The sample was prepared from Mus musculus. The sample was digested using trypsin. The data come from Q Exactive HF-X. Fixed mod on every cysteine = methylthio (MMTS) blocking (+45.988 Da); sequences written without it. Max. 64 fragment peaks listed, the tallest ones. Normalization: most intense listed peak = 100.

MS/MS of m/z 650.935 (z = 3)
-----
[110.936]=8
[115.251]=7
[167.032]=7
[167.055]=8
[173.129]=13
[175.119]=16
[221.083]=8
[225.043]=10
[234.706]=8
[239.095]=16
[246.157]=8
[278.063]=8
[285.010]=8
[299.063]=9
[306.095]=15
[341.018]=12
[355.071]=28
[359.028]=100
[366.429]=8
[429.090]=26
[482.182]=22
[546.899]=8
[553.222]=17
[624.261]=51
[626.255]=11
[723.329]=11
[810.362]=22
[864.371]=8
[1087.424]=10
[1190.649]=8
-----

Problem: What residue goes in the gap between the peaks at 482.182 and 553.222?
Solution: The interval measures 71.040 and matches alanine (A), residue mass 71.037.

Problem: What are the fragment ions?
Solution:
y1 +R	175.12
y2 +A	246.16
y4 +SC	482.18
y5 +A	553.22
y6 +A	624.26
y7 +V	723.33
y8 +S	810.36
y10 +CQ	1087.42
b3 +CGV	306.10
b9	864.37

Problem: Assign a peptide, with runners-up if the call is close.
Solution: CGVMAVSGLCQSVAASCAR
Match confidence: 0.99
Runners-up: nothing close

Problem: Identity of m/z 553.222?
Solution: Ion: y5. m/z: 553.222. Corresponds to the last 5 residues (ASCAR), charge 1+.

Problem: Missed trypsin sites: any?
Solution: No missed cleavages.

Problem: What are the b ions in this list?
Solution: b3 and b9.